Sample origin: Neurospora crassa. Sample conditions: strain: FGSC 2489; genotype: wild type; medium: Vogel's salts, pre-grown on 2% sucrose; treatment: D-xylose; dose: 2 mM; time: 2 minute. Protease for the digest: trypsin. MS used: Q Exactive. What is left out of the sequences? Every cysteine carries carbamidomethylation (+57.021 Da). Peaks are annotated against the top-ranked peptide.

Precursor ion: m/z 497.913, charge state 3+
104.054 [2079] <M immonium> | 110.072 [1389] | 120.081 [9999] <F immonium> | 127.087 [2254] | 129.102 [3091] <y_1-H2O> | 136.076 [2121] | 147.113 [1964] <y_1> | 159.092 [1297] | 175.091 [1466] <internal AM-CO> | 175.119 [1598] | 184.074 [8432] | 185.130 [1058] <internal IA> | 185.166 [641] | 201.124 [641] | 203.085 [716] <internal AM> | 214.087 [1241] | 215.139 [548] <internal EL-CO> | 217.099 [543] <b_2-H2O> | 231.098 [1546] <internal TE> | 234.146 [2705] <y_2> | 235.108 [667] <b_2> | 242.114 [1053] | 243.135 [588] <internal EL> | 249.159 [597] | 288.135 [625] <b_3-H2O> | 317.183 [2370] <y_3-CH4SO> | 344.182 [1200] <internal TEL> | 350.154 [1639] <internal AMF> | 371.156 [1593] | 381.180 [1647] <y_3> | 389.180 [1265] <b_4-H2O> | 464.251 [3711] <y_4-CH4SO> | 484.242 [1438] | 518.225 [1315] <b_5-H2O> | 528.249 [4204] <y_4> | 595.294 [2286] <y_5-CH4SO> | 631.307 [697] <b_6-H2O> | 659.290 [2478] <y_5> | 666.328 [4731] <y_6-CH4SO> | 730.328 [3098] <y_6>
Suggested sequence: FSATELIAMFM(ox)SK
Match confidence: near certain, 99%
Other candidates: -
PTMs: oxidation on M11; Molecular formula: C67H106N14O20S2; Matched intensity: 71%; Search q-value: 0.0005; Species: Neurospora crassa; Measured neutral mass: 1490.717 Da; Order not shown by the fragments: F1-S2, A3-I7